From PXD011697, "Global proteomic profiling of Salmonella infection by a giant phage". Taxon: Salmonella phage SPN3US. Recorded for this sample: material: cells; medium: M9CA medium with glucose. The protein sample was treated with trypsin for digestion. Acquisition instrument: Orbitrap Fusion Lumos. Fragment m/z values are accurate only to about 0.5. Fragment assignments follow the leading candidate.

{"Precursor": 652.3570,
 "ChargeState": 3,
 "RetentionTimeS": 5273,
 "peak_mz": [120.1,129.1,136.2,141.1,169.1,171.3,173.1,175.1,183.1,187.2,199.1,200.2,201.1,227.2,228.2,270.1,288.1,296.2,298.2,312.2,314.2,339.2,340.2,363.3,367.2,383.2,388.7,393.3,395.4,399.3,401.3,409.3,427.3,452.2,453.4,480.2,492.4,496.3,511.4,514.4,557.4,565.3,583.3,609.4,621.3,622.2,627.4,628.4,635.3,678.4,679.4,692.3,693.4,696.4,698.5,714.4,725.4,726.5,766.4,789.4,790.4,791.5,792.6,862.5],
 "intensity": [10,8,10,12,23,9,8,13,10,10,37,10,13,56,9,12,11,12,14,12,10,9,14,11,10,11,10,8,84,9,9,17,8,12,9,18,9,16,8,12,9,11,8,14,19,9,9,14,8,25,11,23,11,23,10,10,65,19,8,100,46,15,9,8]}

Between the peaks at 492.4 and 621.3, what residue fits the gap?
Peak-to-peak difference 128.9; matches glutamate (E), residue mass 129.0.

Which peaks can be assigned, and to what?
175.1 (y1) | 393.3 (y3) | 492.4 (y4) | 621.3 (y5) | 692.3 (y6) | 789.4 (y7) | 395.4 (y7^2+) | 227.2 (b2) | 298.2 (b3) | 427.3 (b4) | 514.4 (b5) | 627.4 (b6) | 714.4 (b7) | 609.4 (b6-18) | 696.4 (b7-18) | 199.1 (a2) | 399.3 (a4) | 622.2 (y5 isotope) | 693.4 (y6 isotope) | 790.4 (y7 isotope)

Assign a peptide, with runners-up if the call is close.
IIAESISLPEIPAEVM[Oxidation]AR
Posterior probability: 0.99

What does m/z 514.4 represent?
The annotation at m/z 514.4 is b5, which stands for the first 5 residues (IIAES), charge 1+.